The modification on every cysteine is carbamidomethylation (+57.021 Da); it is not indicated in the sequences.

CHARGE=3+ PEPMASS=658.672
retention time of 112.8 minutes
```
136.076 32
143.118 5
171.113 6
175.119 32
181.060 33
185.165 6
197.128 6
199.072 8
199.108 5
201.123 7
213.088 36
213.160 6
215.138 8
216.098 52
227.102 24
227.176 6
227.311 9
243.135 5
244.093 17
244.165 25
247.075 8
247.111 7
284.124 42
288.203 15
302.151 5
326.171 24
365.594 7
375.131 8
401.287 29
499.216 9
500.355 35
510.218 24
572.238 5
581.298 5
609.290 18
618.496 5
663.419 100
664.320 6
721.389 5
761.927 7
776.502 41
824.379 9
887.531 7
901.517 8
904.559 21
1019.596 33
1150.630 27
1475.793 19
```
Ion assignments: 663.419 = y5+; 216.098 = b2+; 284.124 = int. PDA; 776.502 = y6+; 213.088 = int. PD; 500.355 = y4+; 1019.596 = y8+; 175.119 = y1+; 136.076 = imm(Y); 401.287 = y3+; 1150.630 = y9+; 326.171 = int. PEV; 227.102 = int. PE; 510.218 = int. PDAPE; 904.559 = y7+; 1475.793 = y12+; 609.290 = int. PDAPEV; 244.093 = int. DQ; 288.203 = y2+; 499.216 = b5+; 824.379 = b8+; 247.075 = int. MD; 375.131 = int. MDQ; 199.072 = b2-NH3+; 887.531 = y7-NH3+; 185.165 = int. VL-CO; 213.160 = int. VL; 227.176 = int. LL; 572.238 = int. PEVMD; 199.108 = int. PE-CO
Possible peptides:
- SQPDAPEVMDQLYVLLR (very high)
Mods: none; Matched intensity: 81%; Bond coverage: 11 of 16; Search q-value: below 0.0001; Source protein: Adventurous gliding motility protein AgmK (agmK, Q1D2V1); Position in protein: 3285-3301; Stretches of unproven order: S1-Q2, P3-A5, P6-V8

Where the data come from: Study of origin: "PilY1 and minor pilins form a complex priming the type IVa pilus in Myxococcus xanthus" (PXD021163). The sample material stems from Myxococcus xanthus DK 1622. Experimental condition: strain: DK1622 derivative. Digestion enzyme: trypsin. Tandem mass spectra were obtained on Q Exactive.